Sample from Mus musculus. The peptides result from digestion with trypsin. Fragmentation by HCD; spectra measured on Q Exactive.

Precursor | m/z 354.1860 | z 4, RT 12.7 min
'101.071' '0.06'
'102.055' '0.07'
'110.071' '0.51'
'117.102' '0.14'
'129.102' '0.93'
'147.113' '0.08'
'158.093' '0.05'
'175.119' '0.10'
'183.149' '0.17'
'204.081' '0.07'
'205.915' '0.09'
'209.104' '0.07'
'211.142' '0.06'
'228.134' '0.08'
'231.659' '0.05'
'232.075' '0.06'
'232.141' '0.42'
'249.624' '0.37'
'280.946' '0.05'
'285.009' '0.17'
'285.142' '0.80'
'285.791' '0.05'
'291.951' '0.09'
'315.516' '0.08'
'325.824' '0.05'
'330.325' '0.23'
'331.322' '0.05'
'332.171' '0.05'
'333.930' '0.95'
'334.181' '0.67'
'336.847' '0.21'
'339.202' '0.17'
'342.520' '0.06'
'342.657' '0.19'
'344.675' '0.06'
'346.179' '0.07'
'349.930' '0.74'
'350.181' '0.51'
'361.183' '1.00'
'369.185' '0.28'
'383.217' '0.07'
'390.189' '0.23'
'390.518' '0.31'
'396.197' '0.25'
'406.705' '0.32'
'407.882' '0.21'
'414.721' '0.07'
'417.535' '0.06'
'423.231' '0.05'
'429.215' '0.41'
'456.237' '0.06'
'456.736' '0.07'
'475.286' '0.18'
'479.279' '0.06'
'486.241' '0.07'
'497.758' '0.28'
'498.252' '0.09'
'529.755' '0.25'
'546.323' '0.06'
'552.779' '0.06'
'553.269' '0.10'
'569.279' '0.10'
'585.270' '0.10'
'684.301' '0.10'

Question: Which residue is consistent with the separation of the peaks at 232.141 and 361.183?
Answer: The two peaks differ by 129.042; this matches glutamate (E), residue mass 129.043.

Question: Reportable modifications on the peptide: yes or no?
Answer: Yes, modified as follows: oxidation on M4.

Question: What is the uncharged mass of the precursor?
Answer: The m/z less the proton mass (1.00728), all multiplied by 4, is 1412.715 Da.

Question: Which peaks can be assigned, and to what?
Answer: 175.119: y1 +R, 232.141: y2 +G, 361.183: y3 +E, 249.624: y4++ +H, 569.279: y5 +A, 285.142: y5++, 684.301: y6 +D, 342.657: y6++, 406.705: y7++ +K, 456.237: y8++ +V, 529.755: y9++ +M(ox), 396.197: y10+++ +Q, 429.215: y11+++ +V, 423.231: b7++, 158.093: y1-NH3, 497.758: y9-CH4SO++, 585.270: y10-NH3++, 211.142: b2-NH3, 339.202: b3-NH3, 486.241: b4-NH3, 414.721: b7-NH3++, 349.930: precursor-NH3++++, 209.104: internal-AH, 228.134: internal-VQ, 101.071: imm. Q, 102.055: imm. E, 110.071: imm. H, 350.181: precursor-NH3++++ 13C

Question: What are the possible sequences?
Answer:
* KVQM(ox)VKDAHEGR, probability 0.99

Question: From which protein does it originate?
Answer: Kelch-like protein 40 (Klhl40, Q9D783), residues 253 to 264.

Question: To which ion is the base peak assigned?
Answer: The identity of the m/z 361.183 peak is y3: the last 3 residues (EGR), charge 1+.

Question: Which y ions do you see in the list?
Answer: y1, y2, y3, y4, y5, y6, y7, y8, y9, y10 and y11.

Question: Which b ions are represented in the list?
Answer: b7.